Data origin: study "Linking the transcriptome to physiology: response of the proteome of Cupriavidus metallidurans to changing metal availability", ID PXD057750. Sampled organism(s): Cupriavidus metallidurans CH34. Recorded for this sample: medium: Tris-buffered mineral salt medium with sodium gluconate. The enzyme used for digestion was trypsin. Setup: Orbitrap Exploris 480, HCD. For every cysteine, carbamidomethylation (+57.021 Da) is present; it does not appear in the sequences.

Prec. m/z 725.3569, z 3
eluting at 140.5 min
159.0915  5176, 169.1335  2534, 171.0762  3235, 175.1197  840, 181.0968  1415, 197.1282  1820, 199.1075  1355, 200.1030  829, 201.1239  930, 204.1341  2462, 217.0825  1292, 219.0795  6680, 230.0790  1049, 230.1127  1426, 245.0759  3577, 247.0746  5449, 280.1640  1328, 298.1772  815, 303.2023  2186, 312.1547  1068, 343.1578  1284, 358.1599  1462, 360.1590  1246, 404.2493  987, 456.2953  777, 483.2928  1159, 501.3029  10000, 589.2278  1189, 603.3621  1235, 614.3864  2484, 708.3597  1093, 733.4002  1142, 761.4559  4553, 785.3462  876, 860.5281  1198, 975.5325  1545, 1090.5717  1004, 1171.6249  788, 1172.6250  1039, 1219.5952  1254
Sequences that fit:
1) DMINDPVWNNDVFLPTVGK: firm, 99%
Elemental formula: C98H148N24O30S | Theoretical neutral mass: 2173.0514 Da | Mass error: -1.2 ppm | Matched intensity: 71% | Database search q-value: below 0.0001 | Protein match: Malate dehydrogenase (mdh, Q1LKG0) | Stretches of unproven order: D1-M2, N4-D5, P6-V7, W8-D11, G18-K19
Fragment ions:
* 159.09 = immonium W
* 169.13 = int PV-CO
* 181.10 = int PT-H2O
* 197.13 = int PV
* 199.11 = int PT
* 201.12 = int TV
* 204.13 = y2
* 219.08 = a2
* 230.08 = int ND
* 247.07 = b2
* 280.16 = int PTV-H2O
* 298.18 = int PTV
* 303.20 = y3
* 312.15 = int DPV
* 360.16 = b3
* 404.25 = y4
* 483.29 = y5-H2O
* 501.30 = y5
* 589.23 = b5
* 614.39 = y6
* 761.46 = y7
* 785.35 = b7
* 860.53 = y8